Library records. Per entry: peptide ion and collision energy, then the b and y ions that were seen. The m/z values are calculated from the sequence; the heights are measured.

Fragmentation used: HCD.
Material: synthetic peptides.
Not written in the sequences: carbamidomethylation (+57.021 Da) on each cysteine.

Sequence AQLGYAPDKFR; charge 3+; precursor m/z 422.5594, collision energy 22
533.788(999) <y9^2>
477.246(430) <y8^2>
200.103(290) <b2>
662.362(150) <y5>
331.685(60) <y5^2>
367.203(60) <y6^2>
448.735(50) <y7^2>
733.399(50) <y6>
313.187(30) <b3>
450.282(20) <y3>
597.817(20) <y10^2>
953.484(10) <y8>